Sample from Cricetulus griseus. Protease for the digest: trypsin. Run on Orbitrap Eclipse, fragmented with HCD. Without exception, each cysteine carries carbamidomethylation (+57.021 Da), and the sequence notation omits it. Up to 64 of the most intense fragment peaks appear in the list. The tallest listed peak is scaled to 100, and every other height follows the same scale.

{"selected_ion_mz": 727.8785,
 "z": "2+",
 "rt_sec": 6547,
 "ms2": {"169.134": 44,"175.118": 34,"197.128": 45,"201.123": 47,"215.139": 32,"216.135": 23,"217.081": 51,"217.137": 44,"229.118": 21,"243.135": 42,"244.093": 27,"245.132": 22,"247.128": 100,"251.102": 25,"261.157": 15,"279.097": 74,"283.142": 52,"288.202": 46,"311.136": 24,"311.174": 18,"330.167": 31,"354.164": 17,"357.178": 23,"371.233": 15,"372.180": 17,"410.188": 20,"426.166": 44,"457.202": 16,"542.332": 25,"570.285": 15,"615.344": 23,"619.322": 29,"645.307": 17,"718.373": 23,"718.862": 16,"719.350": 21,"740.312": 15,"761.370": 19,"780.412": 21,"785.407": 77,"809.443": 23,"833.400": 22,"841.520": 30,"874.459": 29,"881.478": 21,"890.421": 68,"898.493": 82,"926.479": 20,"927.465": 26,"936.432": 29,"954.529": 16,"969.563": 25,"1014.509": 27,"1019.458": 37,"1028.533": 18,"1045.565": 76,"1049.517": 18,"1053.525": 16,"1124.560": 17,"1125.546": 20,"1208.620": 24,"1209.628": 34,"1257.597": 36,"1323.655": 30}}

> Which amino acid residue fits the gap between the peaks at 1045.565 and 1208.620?
Gap: 163.055 | Match: tyrosine (Y) | Residue mass: 163.063

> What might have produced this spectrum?
1. SKINVNEIFYDL (prob. 0.99)

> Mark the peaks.
247.128 = y2, 410.188 = y3, 216.135 = b2, 542.332 = b5, 785.407 = b7, 898.493 = b8, 1045.565 = b9, 1208.620 = b10, 1323.655 = b11, 229.118 = y2-H2O, 881.478 = b8-NH3, 1028.533 = b9-NH3, 718.862 = prec-H2O^2, 719.350 = prec-NH3^2, 357.178 = internal NEI, 426.166 = internal FYD, 457.202 = internal NVNE, 1209.628 = b10 M+1

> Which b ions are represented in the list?
b2, b5, b7, b8, b9, b10 and b11.

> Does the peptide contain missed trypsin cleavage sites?
Count: 1. Location: after K2.

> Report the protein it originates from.
small monomeric GTPase (Rap1a, G3IBI0), residues 150 to 161; the same sequence is also encoded elsewhere (other genes: 2).

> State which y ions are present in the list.
y2 and y3.